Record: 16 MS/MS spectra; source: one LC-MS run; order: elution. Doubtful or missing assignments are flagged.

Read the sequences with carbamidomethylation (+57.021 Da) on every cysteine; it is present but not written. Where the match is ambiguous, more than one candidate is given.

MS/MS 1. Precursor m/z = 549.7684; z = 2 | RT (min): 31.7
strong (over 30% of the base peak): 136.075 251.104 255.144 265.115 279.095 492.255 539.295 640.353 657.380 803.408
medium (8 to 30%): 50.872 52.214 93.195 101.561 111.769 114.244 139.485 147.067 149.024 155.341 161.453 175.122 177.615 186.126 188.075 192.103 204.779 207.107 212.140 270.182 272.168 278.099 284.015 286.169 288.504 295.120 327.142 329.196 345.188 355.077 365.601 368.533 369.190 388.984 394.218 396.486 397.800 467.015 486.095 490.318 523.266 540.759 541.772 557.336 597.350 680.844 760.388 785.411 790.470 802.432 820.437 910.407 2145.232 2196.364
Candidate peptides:
1) DYYTQRPR (confidence 80%)
Matched peaks: a2 at 251.104 | y7++ at 492.255 | immonium Y at 136.075 | y5 at 657.380 | y6-NH3 at 803.408 | y4-NH3 at 539.295 | y2-NH3 at 255.144 | internal-YT at 265.115 | b2 at 279.095 | y5-NH3 at 640.353 | y2 at 272.168 | y6 at 820.437 | y1 at 175.122 | prec-H2O++ at 540.759 | y6-H2O at 802.432 | y5++ at 329.196

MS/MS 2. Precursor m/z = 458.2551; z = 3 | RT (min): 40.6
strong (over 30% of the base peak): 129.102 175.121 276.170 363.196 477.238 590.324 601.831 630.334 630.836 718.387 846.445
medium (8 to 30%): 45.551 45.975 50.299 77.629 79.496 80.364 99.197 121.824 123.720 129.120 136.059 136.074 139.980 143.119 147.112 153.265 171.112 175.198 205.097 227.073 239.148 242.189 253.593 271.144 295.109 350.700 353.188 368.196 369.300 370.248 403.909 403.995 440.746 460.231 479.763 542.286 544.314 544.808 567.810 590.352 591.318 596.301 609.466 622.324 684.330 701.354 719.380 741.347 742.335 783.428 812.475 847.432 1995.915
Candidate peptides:
1) LGDLKQQLNSTR (confidence 99%)
Chemical formula: C57H101N19O20
Matched peaks: y4 at 477.238 | y7 at 846.445 | y6 at 718.387 | y11++ M+1 at 630.836 | y5 at 590.324 | y11++ at 630.334 | y1 at 175.121 | y3 at 363.196 | y10++ at 601.831 | y2 at 276.170 | b2 at 171.112 | y9++ at 544.314 | a2 at 143.119 | b11-NH3++ at 591.318 | y6-NH3 at 701.354 | b7 at 783.428

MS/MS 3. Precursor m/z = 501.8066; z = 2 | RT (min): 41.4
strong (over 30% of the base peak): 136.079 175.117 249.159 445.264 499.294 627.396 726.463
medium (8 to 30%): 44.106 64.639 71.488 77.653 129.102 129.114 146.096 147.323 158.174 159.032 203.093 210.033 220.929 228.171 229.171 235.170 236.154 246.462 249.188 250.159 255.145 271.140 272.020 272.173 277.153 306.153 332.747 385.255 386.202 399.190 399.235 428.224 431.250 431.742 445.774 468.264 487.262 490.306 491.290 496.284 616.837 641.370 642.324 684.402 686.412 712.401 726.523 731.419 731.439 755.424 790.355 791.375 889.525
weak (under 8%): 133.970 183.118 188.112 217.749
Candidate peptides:
1) LYVKNLPR (confidence 99%)
Chemical formula: C47H79N13O11
Matched peaks: y6 at 726.463 | y5 at 627.396 | y4 at 499.294 | a2 at 249.159 | y1 at 175.117 | y7++ at 445.264 | y7 at 889.525 | b2 at 277.153 | y3 at 385.255 | y2 at 272.173 | b6 at 731.439 | y2-NH3 at 255.145 | internal-VK at 228.171 | immonium R at 129.114

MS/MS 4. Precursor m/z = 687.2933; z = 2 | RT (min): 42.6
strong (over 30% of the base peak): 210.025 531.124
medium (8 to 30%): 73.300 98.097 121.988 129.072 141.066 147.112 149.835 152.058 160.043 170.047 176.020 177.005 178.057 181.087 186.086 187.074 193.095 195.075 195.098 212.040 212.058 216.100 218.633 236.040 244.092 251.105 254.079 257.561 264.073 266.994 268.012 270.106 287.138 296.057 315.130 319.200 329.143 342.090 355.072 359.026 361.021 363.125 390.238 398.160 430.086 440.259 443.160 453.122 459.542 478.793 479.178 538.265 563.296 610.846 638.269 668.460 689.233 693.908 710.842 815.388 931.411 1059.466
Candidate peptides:
1) AGGEEDDFYATAK (confidence 90%)
Chemical formula: C59H84N14O24
Matched peaks: y7 at 815.388 | y3 at 319.200 | y9 at 1059.466 | y4 at 390.238 | y1 at 147.112 | b4 at 315.130 | b3 at 186.086

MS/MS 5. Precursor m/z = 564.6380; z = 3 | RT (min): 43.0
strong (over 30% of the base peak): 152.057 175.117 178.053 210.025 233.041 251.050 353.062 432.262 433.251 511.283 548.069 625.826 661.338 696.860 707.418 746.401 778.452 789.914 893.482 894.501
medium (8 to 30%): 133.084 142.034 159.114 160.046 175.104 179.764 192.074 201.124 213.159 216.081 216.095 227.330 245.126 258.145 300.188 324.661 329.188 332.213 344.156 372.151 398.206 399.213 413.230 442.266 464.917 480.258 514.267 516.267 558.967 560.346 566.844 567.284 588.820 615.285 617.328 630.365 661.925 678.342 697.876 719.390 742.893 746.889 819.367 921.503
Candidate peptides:
1) LSVAAGGDKDAFKTVGR (confidence 99%)
Chemical formula: C73H122N22O24
Matched peaks: y13++ at 661.338 | y14++ at 696.860 | y16++ at 789.914 | y4 at 432.262 | y8 at 893.482 | y7 at 778.452 | y12++ at 625.826 | y6 at 707.418 | y15++ at 746.401 | y1 at 175.117 | internal-SVA at 258.145 | y5 at 560.346 | prec-NH3+++ at 558.967 | b2 at 201.124 | b5 at 442.266 | b3 at 300.188

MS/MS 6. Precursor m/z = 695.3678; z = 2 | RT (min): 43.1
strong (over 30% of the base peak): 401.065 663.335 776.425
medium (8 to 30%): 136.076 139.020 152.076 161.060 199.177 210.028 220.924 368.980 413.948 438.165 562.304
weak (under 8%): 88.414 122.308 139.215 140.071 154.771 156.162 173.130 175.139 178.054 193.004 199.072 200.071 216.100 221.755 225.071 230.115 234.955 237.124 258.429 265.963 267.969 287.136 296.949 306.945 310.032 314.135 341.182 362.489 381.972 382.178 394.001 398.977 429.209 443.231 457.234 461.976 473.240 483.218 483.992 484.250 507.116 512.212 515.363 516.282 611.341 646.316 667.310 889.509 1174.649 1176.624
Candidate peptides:
1) SQGDLLLTSGKDR (confidence 90%)
Chemical formula: C57H100N18O22
Matched peaks: y7 at 776.425 | y6 at 663.335 | y5 at 562.304 | b2-NH3 at 199.072 | b2 at 216.100 | y11 at 1174.649 | y8 at 889.509 | b5-H2O at 483.218 | y6-NH3 at 646.316

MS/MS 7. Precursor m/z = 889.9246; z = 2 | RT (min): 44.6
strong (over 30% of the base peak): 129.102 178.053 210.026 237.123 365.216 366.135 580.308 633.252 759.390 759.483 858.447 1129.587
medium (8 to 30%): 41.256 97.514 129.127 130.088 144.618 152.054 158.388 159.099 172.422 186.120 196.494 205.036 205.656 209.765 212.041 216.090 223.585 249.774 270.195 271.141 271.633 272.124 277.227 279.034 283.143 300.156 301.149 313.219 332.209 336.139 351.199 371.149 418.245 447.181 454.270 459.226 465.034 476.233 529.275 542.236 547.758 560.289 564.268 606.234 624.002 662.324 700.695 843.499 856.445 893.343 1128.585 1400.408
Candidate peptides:
1) TYEEGANGVVPVSEEAK (confidence 90%)
Chemical formula: C76H119N19O30
Matched peaks: a2 at 237.123 | y7 at 759.390 | y8 at 858.447 | y11 M+1 at 1129.587 | b6-H2O at 633.252 | y1-H2O at 129.102 | y11 at 1128.585 | y4 at 476.233 | y6 at 662.324 | y1-NH3 at 130.088

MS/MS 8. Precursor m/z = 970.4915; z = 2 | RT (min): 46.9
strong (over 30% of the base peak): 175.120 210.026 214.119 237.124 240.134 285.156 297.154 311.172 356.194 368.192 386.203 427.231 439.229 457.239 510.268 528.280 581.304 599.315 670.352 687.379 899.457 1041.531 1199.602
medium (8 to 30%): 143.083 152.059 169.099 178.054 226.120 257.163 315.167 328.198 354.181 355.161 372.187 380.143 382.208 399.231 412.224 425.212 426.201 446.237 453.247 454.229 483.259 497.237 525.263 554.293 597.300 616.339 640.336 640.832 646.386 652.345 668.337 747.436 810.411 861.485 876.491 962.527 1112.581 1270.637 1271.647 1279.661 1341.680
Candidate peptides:
1) AAAAAATAAASAAAPDAAVAAER (confidence 99%)
Chemical formula: C80H134N26O30
Matched peaks: y7 at 687.379 | b4 at 285.156 | b3 at 214.119 | b7-H2O at 510.268 | b5 at 356.194 | b12 at 899.457 | internal-AAAP at 311.172 | b8 at 599.315 | b8-H2O at 581.304 | b6 at 427.231 | y1 at 175.120 | b14 at 1041.531 | b7 at 528.280 | y13 at 1199.602 | b9 at 670.352 | internal-AAP at 240.134 | a4 at 257.163 | b9-H2O at 652.345 | y4 at 446.237 | y12 at 1112.581 | internal-AAPD at 355.161 | b2 at 143.083 | y14 M+1 at 1271.647 | y14 at 1270.637 | internal-AAAT at 315.167 | a5 at 328.198 | internal-AP at 169.099 | y15 at 1341.680 | b11-H2O at 810.411 | y6 at 616.339 | internal-PDAAV at 454.229

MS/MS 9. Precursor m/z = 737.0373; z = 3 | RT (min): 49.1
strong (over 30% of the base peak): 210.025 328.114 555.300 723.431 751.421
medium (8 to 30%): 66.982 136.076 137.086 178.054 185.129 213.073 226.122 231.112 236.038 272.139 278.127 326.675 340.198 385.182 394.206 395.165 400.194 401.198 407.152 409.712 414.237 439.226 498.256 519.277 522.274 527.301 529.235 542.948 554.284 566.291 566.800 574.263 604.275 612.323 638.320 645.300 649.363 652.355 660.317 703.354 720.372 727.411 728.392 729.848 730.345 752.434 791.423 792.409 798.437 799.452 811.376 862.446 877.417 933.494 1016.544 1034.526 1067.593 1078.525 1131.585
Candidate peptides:
1) GRGAAAAPVPDDPTAAAAM(ox)AAAAAK (confidence 90%)
Chemical formula: C92H153N29O32S
Matched peaks: b9 at 751.421 | b7 at 555.300 | a9 at 723.431 | internal-PDD at 328.114 | y8 at 720.372 | y10 at 862.446 | b12 at 1078.525 | y13++ at 566.291 | y5-NH3 at 414.237 | y9-CH4SO at 727.411 | y13 at 1131.585 | y9 at 791.423 | b8++ at 326.675 | b8 at 652.355 | y11 at 933.494 | y8-NH3 at 703.354 | y12 at 1034.526 | y16++ at 729.848

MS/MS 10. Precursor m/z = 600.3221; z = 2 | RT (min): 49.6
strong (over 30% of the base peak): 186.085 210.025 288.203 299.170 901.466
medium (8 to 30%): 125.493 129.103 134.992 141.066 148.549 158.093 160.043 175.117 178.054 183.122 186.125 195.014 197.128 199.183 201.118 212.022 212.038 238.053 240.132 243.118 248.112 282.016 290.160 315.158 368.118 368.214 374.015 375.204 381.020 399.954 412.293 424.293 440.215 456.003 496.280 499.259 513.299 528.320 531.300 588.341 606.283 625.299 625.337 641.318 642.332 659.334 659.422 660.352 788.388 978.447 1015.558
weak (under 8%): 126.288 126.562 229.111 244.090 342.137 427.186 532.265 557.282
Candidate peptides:
1) ANILEQGADIR (confidence 99%)
Chemical formula: C50H86N16O18
Matched peaks: y2 at 288.203 | b3 at 299.170 | b2 at 186.085 | y8 at 901.466 | y7 at 788.388 | y1 at 175.117 | y6 at 659.334 | y9-NH3++ at 499.259 | a2 at 158.093 | y6-NH3 at 642.332 | internal-GAD at 244.090

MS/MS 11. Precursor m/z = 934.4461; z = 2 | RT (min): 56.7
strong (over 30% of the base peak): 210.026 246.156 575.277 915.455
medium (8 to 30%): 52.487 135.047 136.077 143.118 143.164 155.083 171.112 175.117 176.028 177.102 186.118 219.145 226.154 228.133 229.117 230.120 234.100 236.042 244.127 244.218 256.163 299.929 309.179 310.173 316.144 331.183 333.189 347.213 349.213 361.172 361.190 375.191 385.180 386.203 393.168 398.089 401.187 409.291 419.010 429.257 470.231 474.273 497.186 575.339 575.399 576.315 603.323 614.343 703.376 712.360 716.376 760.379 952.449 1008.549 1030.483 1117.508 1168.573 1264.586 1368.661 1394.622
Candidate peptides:
1) GLGFVEFSDPKDAEEAR at M+1 (confidence 90%)
Chemical formula: C82H123N21O29
Matched peaks: y8 at 915.455 | y5 at 575.277 | y2 at 246.156 | y3 at 375.191 | b3 at 228.133 | y10 at 1117.508 | y11 at 1264.586 | b2 at 171.112 | y1 at 175.117 | y9 at 1030.483 | b5 at 474.273 | b9 at 952.449 | a2 at 143.118 | b6 at 603.323

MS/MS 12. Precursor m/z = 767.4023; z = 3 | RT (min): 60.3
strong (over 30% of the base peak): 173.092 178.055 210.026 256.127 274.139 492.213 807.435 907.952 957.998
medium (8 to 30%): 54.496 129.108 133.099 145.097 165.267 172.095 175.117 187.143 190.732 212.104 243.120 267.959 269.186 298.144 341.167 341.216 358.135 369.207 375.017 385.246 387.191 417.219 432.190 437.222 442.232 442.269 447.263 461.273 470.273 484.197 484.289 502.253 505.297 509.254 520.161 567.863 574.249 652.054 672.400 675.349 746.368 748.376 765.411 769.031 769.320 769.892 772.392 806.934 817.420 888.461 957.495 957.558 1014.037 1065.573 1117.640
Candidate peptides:
1) TATLVSDAYDEPVHIFRPLR (confidence 90%)
Chemical formula: C104H162N28O31
Matched peaks: y15++ at 907.952 | y16++ M+1 at 957.998 | y13++ M+1 at 807.435 | b2 at 173.092 | b3-H2O at 256.127 | b3 at 274.139 | y16++ at 957.495 | y13++ at 806.934 | y17++ at 1014.037 | y7-NH3++ at 461.273 | internal-ATLV at 385.246 | y1 at 175.117 | a2 at 145.097

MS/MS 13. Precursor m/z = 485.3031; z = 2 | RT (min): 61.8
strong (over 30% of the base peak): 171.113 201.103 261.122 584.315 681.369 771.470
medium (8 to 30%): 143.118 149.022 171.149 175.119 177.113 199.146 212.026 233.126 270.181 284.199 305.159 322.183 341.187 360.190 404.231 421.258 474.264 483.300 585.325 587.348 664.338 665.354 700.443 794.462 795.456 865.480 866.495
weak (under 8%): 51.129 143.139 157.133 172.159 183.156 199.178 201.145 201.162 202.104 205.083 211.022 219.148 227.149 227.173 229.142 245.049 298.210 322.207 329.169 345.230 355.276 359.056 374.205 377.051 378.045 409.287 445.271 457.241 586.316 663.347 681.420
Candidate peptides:
1) VVALLEGLR (confidence 90%)
Chemical formula: C44H80N12O12
Matched peaks: y7 at 771.470 | a2 at 171.149 | y1 at 175.119 | b2 at 199.146 | y5 at 587.348 | internal-VAL at 284.199 | y4 at 474.264 | y6 at 700.443 | b3 at 270.181 | y3 at 345.230 | y4-NH3 at 457.241 | internal-ALL at 298.210

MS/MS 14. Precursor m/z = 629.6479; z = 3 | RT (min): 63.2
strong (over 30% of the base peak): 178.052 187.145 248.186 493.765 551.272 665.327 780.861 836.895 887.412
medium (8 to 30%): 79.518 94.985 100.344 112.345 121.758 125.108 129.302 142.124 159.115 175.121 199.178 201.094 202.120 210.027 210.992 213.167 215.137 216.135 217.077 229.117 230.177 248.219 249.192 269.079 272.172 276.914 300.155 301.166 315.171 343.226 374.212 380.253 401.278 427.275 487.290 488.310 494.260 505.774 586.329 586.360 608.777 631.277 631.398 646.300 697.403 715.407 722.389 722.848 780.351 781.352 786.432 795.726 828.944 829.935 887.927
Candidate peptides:
1) LTLDDLDDSWDRGIPR (confidence 90%)
Chemical formula: C81H127N23O29
Matched peaks: y14++ at 836.895 | y8++ at 493.765 | y15++ at 887.412 | a2 at 187.145 | y9++ at 551.272 | y11++ at 665.327 | y13++ at 780.351 | b2 at 215.137 | y2 at 272.172 | y12++ at 722.848 | y1 at 175.121 | y10++ at 608.777

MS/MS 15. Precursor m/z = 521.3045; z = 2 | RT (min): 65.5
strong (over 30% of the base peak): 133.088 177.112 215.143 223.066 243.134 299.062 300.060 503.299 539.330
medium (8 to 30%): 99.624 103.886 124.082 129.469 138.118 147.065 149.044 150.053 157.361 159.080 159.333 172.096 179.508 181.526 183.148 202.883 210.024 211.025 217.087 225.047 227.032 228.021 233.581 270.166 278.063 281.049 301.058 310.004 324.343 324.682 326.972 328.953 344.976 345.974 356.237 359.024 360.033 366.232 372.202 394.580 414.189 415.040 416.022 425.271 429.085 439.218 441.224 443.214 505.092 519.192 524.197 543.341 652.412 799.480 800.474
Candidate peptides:
1) ELFLPLGPR (confidence 40%)
Matched peaks: y5 at 539.330 | b2 at 243.134 | a2 at 215.143 | y5++ at 270.166 | y6 at 652.412 | y7 at 799.480

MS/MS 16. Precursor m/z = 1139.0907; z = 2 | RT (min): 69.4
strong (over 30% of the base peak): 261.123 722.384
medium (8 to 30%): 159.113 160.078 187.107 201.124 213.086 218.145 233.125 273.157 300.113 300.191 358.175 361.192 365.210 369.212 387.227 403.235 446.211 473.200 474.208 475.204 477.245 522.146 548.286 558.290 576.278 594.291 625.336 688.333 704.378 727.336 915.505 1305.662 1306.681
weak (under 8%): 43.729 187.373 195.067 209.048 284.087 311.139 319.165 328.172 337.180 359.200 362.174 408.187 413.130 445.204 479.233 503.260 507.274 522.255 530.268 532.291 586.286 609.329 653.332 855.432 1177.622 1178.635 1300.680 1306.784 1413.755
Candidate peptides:
1) SVISPDPYIGAGEIGVPPYFAK (confidence 90%)
Chemical formula: C108H161N23O31
Matched peaks: y6 at 722.384 | y5 at 625.336 | a2 at 159.113 | b2 at 187.107 | internal-PPY at 358.175 | internal-PPYFA at 576.278 | y2-NH3 at 201.124 | y13 at 1305.662 | internal-PDPY at 473.200 | b3 at 300.191 | b4 at 387.227 | b4-H2O at 369.212 | internal-PYF at 408.187 | y11 M+1 at 1178.635 | y11 at 1177.622 | internal-PDPYI at 586.286

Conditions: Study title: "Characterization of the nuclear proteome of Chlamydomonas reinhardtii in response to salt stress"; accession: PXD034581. The origin of the sample is Chlamydomonas reinhardtii. Sample conditions: strain: CC-503 cw92 mt+; material: cells; extract: nuclear proteins; medium: TAP medium; time: 24 h. Proteins were cut into peptides with trypsin. MS used: maXis.